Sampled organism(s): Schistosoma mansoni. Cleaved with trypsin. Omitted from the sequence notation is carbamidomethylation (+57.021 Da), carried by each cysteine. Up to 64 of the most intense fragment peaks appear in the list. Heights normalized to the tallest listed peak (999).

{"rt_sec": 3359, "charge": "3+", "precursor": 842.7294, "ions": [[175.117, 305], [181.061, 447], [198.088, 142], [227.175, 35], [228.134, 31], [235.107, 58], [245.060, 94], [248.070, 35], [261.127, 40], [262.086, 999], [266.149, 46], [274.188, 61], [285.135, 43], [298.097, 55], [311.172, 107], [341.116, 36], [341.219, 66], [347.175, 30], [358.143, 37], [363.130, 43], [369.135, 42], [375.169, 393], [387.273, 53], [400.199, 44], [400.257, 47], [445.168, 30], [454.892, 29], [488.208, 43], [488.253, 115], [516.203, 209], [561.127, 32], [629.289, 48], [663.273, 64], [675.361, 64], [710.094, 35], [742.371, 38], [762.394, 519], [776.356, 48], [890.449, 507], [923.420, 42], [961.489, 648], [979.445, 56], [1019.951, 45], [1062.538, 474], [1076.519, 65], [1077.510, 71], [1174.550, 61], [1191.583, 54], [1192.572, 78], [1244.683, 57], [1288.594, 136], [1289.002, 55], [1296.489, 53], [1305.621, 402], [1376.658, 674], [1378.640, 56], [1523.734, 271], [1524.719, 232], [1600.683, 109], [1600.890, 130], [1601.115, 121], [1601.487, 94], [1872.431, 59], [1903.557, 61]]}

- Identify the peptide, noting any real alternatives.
  NM[Oxidation]LLFACHFANETAQSCQLVR
Certainty: secure, 99%

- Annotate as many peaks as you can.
  175.12 -> y1, 198.09 -> b2-CH4SO, 227.18 -> LL internal, 245.06 -> b2-NH3, 248.07 -> SC internal, 261.13 -> M[Oxidation]L internal, 262.09 -> b2, 274.19 -> y2, 285.14 -> HF internal, 298.10 -> CH internal, 311.17 -> b3-CH4SO, 341.22 -> QLV internal, 347.18 -> a3, 358.14 -> b3-NH3, 369.14 -> ACH internal, 375.17 -> b3, 387.27 -> y3, 445.17 -> CHF internal, 488.25 -> b4, 516.20 -> FACH internal, 675.36 -> y5, 762.39 -> y6, 890.45 -> y7, 961.49 -> y8, 1062.54 -> y9, 1076.52 -> y18^2+, 1174.55 -> y10-NH3, 1191.58 -> y10, 1288.59 -> y11-NH3, 1305.62 -> y11, 1376.66 -> y12, 1523.73 -> y13

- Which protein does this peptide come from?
  Mitochondrial pyruvate carrier (G4VPA2), residues 71 to 91 (not unique: other genes encoding it, 1).

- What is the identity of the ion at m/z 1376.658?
  That peak, m/z 1376.658, is y12: the last 12 residues (ANETAQSCQLVR), charge 1+.

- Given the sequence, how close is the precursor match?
  The error is +2.0 ppm, given a calculated m/z of 842.7277.